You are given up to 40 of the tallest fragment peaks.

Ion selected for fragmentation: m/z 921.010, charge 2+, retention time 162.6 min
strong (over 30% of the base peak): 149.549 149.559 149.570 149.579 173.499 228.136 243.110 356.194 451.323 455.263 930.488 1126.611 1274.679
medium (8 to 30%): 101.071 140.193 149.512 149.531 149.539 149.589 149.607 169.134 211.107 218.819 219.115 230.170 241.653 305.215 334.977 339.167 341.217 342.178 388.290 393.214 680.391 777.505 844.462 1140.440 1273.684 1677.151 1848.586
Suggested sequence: LNQVIFPVSYNDK(tmtpro) (prob. 99%)
Molecular formula: C79[13C]7H134N18[15N]2O24 | Intensity explained: 45% | Protein: N-alpha-acetyltransferase 50 (Naa50, Q6PGB6) | Protein positions: 22-34 | Organism: Mus musculus | Neutral mass: 1840.005 Da | Order taken from the database: L1-N2, P7-V8, S9-Y10, N11-D12
Fragment assignments: 356.194 [b_3+]; 1126.611 [y_7+]; 451.323 [y_1+]; 455.263 [b_4+]; 930.488 [y_5+]; 228.136 [b_2+]; 1274.679 [y_8+ iso1]; 101.071 [immonium Q]; 1273.684 [y_8+]; 339.167 [b_3-NH3+]; 680.391 [y_3+]; 305.215 [tag ion]; 341.217 [internal QVI]; 342.178 [internal NQV]; 211.107 [b_2-NH3+]

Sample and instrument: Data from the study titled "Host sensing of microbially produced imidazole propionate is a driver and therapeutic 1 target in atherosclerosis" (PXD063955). The analysed material came from Mus musculus. The protease here was trypsin. MS/MS on Orbitrap Fusion, fragmentation by HCD.